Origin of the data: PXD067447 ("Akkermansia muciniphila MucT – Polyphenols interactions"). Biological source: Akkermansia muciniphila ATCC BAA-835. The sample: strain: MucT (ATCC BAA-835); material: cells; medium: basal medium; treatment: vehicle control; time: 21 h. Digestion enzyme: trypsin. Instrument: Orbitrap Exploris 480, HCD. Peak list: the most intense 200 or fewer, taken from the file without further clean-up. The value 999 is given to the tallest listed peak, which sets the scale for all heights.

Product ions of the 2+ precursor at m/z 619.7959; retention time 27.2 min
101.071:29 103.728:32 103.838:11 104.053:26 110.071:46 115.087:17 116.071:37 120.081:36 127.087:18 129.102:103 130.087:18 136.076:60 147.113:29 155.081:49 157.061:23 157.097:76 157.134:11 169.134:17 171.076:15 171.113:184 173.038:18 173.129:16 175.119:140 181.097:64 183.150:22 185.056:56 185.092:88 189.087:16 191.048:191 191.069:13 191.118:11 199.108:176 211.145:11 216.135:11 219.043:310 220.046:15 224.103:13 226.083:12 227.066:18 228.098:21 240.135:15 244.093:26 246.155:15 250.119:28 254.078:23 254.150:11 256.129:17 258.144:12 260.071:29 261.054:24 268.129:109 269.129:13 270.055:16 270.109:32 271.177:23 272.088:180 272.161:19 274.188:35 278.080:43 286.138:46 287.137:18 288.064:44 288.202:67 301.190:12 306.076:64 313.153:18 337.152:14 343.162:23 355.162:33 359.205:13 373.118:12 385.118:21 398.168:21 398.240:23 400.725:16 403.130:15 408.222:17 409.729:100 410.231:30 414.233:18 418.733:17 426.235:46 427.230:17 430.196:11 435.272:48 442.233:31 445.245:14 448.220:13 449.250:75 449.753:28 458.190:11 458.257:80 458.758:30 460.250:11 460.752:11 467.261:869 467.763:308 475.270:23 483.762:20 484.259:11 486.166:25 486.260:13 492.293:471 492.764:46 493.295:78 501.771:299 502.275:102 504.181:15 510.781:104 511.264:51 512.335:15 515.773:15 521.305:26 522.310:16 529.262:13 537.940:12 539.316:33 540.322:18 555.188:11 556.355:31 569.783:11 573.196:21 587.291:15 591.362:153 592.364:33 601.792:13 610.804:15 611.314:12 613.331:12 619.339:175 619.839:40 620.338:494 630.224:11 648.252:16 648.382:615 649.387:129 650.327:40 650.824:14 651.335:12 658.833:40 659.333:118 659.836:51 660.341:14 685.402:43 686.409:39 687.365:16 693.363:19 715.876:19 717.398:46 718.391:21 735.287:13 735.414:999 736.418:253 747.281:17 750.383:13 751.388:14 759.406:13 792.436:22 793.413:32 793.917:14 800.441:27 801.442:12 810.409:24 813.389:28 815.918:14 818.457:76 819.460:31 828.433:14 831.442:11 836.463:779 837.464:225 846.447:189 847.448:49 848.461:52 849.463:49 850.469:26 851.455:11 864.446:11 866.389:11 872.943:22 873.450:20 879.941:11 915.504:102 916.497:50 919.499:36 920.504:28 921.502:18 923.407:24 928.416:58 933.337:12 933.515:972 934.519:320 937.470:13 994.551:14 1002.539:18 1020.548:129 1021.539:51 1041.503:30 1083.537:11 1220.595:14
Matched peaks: y7 (735.414); y9 (933.515); y9^2+ (467.261); y8 (836.463); y6 (648.382); y4 (492.293); y9 isotope (934.519); b2 (219.043); y9^2+ isotope (467.763); y10-H2O^2+ (501.771); y7 isotope (736.418); y8 isotope (837.464); a2 (191.048); int PT-CO (171.113); int PT (199.108); y5 (591.362); y1 (175.119); y6 isotope (649.387); y10 (1020.548); int SPT-H2O (268.129); y10^2+ (510.781); int GV-CO (129.102); y9-H2O (915.504); y10-H2O^2+ isotope (502.275); y8-H2O^2+ (409.729); int SP (185.092); y9-H2O^2+ (458.257); y4 isotope (493.295); int GV (157.097); y8-H2O (818.457); y2 (288.202); b3 (306.076); int PT-H2O (181.097); y3 (435.272); int SPT (286.138); y7-H2O (717.398); b3-H2O (288.064); a3 (278.080); imm(F) (120.081); y5 isotope (592.364); y8-H2O isotope (819.460); y9-H2O^2+ isotope (458.758); y8-H2O^2+ isotope (410.231); b5-H2O (486.166); int PTSG (343.162); y4-NH3 (475.270); y2-NH3 (271.177); b6-H2O (573.196); y7-NH3 (718.391); b4-H2O (385.118); y10-H2O (1002.539); y8^2+ (418.733); int TS (189.087); b4 (403.130); int TS-H2O (171.076); b2 isotope (220.046); b5 (504.181); y7-H2O^2+ (359.205); b7-H2O (630.224)
Peptide call: DCSPTSGVGFIR
Chance of being right: 99%
PTMs: none
Calculated mass: 1237.5761 Da
Protein: 2,3-bisphosphoglycerate-independent phosphoglycerate mutase (gpmI, B2UMU5)
Taxon: Akkermansia muciniphila
Precursor neutral mass: 1237.577 Da
Stretches of unproven order: D1-C2